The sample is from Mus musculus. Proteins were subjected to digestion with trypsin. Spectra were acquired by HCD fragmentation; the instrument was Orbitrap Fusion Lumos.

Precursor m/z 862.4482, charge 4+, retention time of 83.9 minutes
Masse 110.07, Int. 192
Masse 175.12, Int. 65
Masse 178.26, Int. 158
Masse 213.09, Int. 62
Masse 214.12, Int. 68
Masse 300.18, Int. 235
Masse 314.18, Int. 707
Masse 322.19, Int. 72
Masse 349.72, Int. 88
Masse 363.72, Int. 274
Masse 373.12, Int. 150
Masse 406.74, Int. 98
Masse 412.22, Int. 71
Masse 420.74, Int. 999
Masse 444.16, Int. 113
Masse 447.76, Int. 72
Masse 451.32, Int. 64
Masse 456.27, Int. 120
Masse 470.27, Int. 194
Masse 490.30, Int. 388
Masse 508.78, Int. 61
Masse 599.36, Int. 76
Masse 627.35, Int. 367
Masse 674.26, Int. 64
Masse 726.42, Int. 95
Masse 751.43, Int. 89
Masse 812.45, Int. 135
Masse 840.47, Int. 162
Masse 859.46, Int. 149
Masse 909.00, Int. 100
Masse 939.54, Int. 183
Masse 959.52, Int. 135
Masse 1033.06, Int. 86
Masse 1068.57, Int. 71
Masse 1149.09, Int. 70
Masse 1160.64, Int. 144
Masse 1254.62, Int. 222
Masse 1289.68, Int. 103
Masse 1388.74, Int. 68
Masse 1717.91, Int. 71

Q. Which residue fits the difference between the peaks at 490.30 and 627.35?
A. The gap is 137.05, which matches histidine (H), residue mass 137.06.

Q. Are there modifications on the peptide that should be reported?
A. Yes. Modification entry: a TMTpro tag on the N-terminus, carbamidomethylation on C9 and a TMTpro tag on K21.

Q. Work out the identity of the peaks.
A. 175.12 = y(1) +R | 322.19 = y(2) +F | 1160.64 = y(7) | 1289.68 = y(8) +E | 1388.74 = y(9) +V | 751.43 = y(10)++ +L | 1717.91 = y(12) +TD | 859.46 = y(12)++ | 909.00 = y(13)++ +V | 959.52 = y(14)++ +T | 1033.06 = y(15)++ +F | 1068.57 = y(16)++ +A | 1254.62 = y(19)++ +PDC[Carbamidomethyl] | 490.30 = b(2) +[TMTpro]-AN | 627.35 = b(3) +H | 314.18 = b(3)++ | 726.42 = b(4) +V | 363.72 = b(4)++ | 840.47 = b(5) +N | 420.74 = b(5)++ | 939.54 = b(6) +V | 470.27 = b(6)++ | 412.22 = b(5)-NH3++ | 599.36 = a(3) | 213.09 = int PD | 214.12 = int VN | 373.12 = int PDC[Carbamidomethyl] | 444.16 = int PDC[Carbamidomethyl]A | 110.07 = H immonium

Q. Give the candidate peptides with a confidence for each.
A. [TMTpro]-ANHVNVPDC[Carbamidomethyl]AFTVTDLVEGGK[TMTpro]YEFR
How sure: very strong, 99%